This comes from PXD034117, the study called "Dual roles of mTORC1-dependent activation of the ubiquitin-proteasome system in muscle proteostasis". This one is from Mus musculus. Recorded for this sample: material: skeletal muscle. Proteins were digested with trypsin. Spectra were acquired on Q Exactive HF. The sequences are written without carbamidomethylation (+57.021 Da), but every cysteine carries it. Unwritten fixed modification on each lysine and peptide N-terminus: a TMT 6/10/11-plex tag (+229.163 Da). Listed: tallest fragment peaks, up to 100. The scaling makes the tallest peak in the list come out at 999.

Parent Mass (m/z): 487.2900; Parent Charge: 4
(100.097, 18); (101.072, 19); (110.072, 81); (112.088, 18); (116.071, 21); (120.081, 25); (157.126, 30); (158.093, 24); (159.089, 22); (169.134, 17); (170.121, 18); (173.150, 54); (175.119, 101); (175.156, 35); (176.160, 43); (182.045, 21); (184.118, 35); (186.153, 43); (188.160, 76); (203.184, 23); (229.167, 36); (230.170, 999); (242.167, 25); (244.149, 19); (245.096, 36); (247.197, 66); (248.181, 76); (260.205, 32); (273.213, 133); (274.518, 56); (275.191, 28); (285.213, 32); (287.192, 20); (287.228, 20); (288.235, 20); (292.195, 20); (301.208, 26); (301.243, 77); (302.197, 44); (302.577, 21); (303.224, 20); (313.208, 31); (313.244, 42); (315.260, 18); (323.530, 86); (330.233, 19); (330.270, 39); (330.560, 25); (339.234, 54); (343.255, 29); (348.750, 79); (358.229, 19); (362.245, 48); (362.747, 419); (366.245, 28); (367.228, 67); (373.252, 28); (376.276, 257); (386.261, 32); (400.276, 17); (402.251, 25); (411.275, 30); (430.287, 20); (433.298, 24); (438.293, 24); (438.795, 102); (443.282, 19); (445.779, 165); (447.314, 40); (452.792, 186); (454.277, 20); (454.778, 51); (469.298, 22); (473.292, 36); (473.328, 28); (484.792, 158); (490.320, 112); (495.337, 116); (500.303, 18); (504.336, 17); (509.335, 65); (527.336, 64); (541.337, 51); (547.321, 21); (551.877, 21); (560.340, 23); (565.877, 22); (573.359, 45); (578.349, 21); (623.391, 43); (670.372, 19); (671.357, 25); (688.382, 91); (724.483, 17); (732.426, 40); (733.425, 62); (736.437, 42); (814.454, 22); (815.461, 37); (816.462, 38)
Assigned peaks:
110.072 → immonium H
184.118 → b(1)^2
230.170 → tag ion
242.167 → b(2)^3
274.518 → b(3)^3
323.530 → b(4)^3
339.234 → a(1)
362.747 → b(2)^2
367.228 → b(1)
376.276 → y(1)
411.275 → b(3)^2
473.292 → y(2)-17
484.792 → b(4)^2
490.320 → y(2)
541.337 → b(5)^2
573.359 → y(3)-64
688.382 → y(4)-64
724.483 → b(2)
Proposed peptide: HKPM[Oxidation]LIDM[Oxidation]NK, strong, 90%
Monoisotopic mass: 1945.1098 Da
Error: +10.8 ppm
Share of listed intensity explained: 45%
Cleavages seen: 7 of 9
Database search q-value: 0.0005
From protein: Plectin (Plec, Q9QXS1)